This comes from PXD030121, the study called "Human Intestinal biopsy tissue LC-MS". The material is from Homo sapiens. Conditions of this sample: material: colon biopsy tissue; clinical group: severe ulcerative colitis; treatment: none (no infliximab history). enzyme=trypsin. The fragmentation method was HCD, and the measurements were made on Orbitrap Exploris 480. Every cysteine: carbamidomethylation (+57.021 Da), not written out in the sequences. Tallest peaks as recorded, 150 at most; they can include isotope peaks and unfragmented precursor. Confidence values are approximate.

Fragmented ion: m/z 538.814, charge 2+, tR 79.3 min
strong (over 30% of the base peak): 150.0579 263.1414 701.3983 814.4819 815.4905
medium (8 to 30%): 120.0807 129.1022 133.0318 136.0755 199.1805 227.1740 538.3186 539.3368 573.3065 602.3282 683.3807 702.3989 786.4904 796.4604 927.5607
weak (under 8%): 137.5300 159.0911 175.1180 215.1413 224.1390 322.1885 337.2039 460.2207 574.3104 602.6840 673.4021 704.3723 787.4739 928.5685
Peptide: KLSSWVLLM
Confidence: secure
Chemical formula: C51H85N11O12S; Calculated mass: 1075.6100 Da; Organism: Homo sapiens; Specificity: one end was not made by the enzyme; Residues whose order the peaks leave open: K1-W5
Fragment assignments: 150.0579 is y1, 159.0911 is imm W, 199.1805 is internal LL-CO, 227.1740 is internal LL, 263.1414 is y2, 460.2207 is internal SSWV, 602.3282 is b5, 673.4021 is a6, 683.3807 is b6-H2O, 701.3983 is b6, 702.3989 is b6 M+1, 786.4904 is a7, 796.4604 is b7-H2O, 814.4819 is b7, 815.4905 is b7 M+1, 927.5607 is b8, 928.5685 is b8 M+1